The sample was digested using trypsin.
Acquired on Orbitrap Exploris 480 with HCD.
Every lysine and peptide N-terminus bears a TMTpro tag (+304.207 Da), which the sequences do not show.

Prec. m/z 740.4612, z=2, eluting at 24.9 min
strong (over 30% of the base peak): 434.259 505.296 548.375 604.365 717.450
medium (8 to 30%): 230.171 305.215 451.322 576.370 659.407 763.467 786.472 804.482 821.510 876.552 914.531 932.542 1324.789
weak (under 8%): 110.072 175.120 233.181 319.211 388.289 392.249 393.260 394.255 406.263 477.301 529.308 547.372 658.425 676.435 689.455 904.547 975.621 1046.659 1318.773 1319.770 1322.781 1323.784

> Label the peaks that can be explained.
451.322	y1 +K
548.375	y2 +P
676.435	y3 +Q
763.467	y4 +S
876.552	y5 +L
975.621	y6 +V
1046.659	y7 +A
434.259	b1 +E
505.296	b2 +A
604.365	b3 +V
717.450	b4 +L
804.482	b5 +S
932.542	b6 +Q
658.425	y3-H2O
659.407	y3-NH3
786.472	b5-H2O
914.531	b6-H2O
406.263	a1
477.301	a2
576.370	a3
689.455	a4
904.547	a6
305.215	intact tag

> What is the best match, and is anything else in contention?
EAVLSQPK (very high, 99%)

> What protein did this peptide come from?
Speckle targeted PIP5K1A-regulated poly(A) polymerase (Tut1, Q8R3F9), residues 106 to 113.

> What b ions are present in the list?
b1, b2, b3, b4, b5 and b6.

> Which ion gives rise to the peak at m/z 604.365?
The ion at m/z 604.365 is b3, corresponding to the first 3 residues (EAV), charge 1+.